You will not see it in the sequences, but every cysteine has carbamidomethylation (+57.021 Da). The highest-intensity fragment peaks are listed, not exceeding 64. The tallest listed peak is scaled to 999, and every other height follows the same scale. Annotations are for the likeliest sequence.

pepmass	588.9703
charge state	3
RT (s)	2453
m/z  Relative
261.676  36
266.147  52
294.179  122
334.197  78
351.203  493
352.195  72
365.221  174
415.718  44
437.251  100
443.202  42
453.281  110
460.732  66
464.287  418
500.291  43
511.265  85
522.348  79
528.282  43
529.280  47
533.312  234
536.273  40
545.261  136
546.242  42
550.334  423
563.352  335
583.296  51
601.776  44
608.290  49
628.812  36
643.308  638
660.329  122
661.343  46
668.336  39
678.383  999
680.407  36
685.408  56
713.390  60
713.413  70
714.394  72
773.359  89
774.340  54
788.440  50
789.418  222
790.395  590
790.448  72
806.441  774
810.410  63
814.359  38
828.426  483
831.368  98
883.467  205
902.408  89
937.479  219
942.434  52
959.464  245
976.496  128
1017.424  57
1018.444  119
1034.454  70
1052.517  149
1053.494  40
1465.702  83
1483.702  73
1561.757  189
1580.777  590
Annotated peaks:
ion	m/z
y6	678.383
y7	806.441
int(PPGLYD)	643.308
y14++	790.395
y3	351.203
b8	828.426
b6	550.334
y4	464.287
y5	563.352
b9	959.464
b6-NH3	533.312
y7-NH3	789.418
y8	937.479
y14-H2O	1561.757
int(PPGL)	365.221
y9	1052.517
y2	294.179
b5	437.251
y13-NH3	1465.702
y8-NH3++	460.732
b8-H2O	810.410
b9-NH3	942.434
b3-NH3	266.147
parent-NH3+++	583.296
y10++	608.290
b11++	601.776
int(PPGLY)	528.282
Match: GKPPGLYDMQDVLGFK
ID confidence: secure
PTMs: none
Molecular formula: C81H125N19O23S
Explained intensity: 70%
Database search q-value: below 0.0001
Protein: 4-hydroxy-tetrahydrodipicolinate reductase (dapB, Q9A2L1)
Position in protein: 241-256
Taxon: Caulobacter vibrioides
Precursor neutral mass: 1763.889 Da

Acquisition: This one is from Caulobacter vibrioides NA1000. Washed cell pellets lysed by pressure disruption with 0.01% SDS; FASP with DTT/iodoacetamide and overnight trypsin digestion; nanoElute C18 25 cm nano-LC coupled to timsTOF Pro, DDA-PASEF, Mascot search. Digestion was done with trypsin. Instrument: timsTOF Pro.